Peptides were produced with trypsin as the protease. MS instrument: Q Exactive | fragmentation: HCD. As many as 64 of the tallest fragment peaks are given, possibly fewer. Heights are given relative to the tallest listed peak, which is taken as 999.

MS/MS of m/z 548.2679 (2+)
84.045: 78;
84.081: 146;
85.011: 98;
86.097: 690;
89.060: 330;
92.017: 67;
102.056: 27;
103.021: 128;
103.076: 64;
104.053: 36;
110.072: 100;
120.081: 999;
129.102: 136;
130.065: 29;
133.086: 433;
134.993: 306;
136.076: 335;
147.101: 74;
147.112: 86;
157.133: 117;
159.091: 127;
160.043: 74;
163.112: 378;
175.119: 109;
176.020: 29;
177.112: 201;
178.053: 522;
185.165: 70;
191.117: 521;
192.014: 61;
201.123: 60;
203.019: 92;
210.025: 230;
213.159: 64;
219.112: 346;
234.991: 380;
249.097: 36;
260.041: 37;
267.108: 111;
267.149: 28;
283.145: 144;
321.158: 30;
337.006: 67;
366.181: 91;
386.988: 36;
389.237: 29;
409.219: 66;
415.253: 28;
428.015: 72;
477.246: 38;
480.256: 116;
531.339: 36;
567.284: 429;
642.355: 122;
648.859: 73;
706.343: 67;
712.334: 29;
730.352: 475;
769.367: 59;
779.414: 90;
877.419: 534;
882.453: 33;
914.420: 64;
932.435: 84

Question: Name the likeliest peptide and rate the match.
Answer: AFFYSASFR - firm, 99%

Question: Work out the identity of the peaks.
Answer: F immonium = 120.081, Y immonium = 136.076, y1+ = 175.119, a2+ = 191.117, b2+ = 219.112, b3+ = 366.181, y3+ = 409.219, y4+ = 480.256, y5+ = 567.284, y6-H2O+ = 712.334, y6+ = 730.352, y7+ = 877.419

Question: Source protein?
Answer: Zinc finger protein 14 (ZNF14, P17017), residues 315 to 323.

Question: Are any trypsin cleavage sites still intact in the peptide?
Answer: Zero missed sites.

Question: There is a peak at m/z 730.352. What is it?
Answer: The ion at m/z 730.352 is y6+, corresponding to the last 6 residues (YSASFR), charge 1+.

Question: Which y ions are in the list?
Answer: y1, y3, y4, y5, y6 and y7.